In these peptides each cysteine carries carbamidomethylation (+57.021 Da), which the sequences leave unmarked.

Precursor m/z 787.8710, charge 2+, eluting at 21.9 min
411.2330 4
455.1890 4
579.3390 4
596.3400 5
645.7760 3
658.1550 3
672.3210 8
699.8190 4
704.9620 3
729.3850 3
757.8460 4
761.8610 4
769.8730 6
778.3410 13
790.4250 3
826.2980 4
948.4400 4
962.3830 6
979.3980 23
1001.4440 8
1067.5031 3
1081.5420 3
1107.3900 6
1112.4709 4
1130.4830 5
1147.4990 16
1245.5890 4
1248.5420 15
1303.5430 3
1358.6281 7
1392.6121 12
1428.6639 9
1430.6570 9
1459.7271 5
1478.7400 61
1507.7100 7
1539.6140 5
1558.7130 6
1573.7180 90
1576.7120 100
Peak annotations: 979.3980 y10, 1147.4990 y12 +PA, 1248.5420 y13 +T, 596.3400 b7, 1428.6639 b16, 962.3830 y10-NH3, 1130.4830 y12-NH3
ID: ALAATPAPTGDGGYNAQ
Confidence in the match: good, 85%
Modified residues: none | Calculated mass: 1573.7372 Da | Precursor mass error: -6.2 ppm | Species: Periconia digitata | Precursor neutral mass: 1573.727 Da | Stretches of unproven order: A1-A4, P6-A7, P8-A16

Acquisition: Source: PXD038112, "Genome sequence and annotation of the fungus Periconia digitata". Species sampled: Periconia digitata. Protein cleavage by trypsin. Acquisition instrument: timsTOF Pro.